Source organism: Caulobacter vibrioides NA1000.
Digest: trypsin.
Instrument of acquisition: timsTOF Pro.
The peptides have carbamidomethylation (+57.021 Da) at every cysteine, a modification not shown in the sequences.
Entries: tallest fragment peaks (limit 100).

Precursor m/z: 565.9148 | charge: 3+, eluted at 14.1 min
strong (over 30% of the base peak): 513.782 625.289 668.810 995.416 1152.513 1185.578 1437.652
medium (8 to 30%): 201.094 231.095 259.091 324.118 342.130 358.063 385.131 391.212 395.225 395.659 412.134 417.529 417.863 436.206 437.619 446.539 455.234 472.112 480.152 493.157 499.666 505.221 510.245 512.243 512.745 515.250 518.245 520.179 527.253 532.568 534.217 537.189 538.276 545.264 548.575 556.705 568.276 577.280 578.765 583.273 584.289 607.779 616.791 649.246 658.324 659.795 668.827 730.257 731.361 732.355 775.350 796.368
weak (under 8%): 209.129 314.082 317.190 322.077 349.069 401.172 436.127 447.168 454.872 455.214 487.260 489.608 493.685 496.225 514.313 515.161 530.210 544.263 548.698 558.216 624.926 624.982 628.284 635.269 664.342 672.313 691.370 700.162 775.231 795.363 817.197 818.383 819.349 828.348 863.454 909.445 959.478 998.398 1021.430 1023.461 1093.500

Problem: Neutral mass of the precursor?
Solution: The neutral mass is 1694.723 Da, from (m/z − 1.00728) × 3.

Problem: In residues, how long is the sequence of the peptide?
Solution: It has 15 residues.

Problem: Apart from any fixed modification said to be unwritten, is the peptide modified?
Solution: Yes, the peptide has oxidation on M11.

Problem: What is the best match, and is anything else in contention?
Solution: EETSPEDIHGM[+15.9949]HAAR
Estimated confidence: very strong

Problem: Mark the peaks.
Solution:
y3	317.19
y7	795.36
y9	1023.46
y9++	512.24
y10	1152.51
y11++	625.29
y12++	668.81
y13	1437.65
b2	259.09
b4	447.17
y7-CH4SO	731.36
y9-CH4SO	959.48
y12-H2O++	659.80
y14-NH3++	775.35
b3-H2O	342.13
a2	231.10
internal PEDI	455.21

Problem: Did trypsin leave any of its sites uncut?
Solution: The peptide contains none.